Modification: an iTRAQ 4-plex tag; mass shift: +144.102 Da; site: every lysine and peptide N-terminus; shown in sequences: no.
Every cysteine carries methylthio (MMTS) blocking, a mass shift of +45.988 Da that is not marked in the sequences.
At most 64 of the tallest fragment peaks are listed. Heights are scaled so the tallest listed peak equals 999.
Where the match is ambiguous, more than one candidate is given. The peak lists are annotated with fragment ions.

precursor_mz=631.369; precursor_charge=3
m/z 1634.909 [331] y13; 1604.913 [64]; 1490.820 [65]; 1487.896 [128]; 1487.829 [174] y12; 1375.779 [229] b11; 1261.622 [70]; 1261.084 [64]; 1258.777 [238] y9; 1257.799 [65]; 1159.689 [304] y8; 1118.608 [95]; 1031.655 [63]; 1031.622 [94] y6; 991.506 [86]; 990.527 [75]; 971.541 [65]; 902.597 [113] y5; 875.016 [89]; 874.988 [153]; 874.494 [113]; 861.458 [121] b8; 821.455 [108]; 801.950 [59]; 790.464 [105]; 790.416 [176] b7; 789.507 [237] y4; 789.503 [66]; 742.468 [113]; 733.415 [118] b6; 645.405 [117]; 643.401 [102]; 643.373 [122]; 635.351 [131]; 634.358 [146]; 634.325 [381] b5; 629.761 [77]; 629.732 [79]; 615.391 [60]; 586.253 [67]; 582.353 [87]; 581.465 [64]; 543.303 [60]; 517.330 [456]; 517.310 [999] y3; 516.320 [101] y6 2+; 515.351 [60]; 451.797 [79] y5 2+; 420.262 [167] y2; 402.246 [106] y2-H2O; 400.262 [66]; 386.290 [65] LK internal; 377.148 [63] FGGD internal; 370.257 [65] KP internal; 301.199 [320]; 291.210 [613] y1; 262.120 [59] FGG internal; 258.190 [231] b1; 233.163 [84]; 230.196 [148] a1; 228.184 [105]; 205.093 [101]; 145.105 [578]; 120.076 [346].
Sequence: LFGGDVGAELKPEK
Chance of being right: 99%
Modified residues: only the fixed ones
Molecular formula: C78[13C]9H142N19[15N]3O24
Theoretical neutral mass: 1891.0780 Da
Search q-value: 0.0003

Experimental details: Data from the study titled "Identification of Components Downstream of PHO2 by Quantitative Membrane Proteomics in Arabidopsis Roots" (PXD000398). Species: Arabidopsis thaliana. The study searched for proteins downstream of the ubiquitin-conjugating enzyme PHO2 in Arabidopsis roots. It used iTRAQ-labelled quantitative membrane proteomics, comparing wild type and the pho2 mutant under two phosphate growth conditions, with SCX-fractionated replicate sets. Proteolysis was carried out with trypsin. Run on TripleTOF 5600.